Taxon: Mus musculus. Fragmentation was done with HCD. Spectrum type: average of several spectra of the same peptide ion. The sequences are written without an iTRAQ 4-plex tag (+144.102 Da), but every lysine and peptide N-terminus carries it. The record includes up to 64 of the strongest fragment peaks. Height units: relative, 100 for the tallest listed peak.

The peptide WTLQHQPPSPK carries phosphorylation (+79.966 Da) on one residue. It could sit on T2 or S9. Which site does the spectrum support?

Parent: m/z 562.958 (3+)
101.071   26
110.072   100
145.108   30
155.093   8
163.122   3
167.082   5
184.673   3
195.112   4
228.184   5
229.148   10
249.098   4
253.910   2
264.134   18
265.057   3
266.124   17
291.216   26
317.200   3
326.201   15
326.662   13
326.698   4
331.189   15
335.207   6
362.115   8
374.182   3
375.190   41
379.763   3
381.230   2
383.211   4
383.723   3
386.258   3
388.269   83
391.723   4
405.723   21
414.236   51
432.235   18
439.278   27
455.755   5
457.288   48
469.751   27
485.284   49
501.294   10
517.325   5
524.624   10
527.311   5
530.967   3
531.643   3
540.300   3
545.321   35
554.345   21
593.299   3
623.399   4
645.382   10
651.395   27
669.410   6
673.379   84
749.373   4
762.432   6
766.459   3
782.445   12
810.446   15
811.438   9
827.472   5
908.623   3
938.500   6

Evidence: y5^2+ at 375.190, b3 at 545.321 and b4 at 673.379. Fits S9. Does not fit T2. Result: site S9, WTLQHQPPS(ph)PK.

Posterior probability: 99%
Peaks accounted for: 101.071: Q immonium | 110.072: H immonium | 145.108: cleaved tag | 195.112: int PP | 229.148: y3-98^2+ | 265.057: int PS(ph) | 266.124: int QH | 291.216: y1 | 326.201: y5-98^2+ | 326.662: y4^2+ | 326.698: y5-98^2+ 13C | 331.189: b1 | 362.115: int PPS(ph) | 375.190: y5^2+ | 388.269: y2 | 405.723: b5^2+ | 432.235: b2 | 457.288: y3-98 | 469.751: b6^2+ | 517.325: a3 | 527.311: b3-18 | 545.321: b3 | 554.345: y4-98 | 645.382: a4 | 651.395: y5-98 | 673.379: b4 | 749.373: y5 | 782.445: a5 | 810.446: b5 | 811.438: b5 13C | 938.500: b6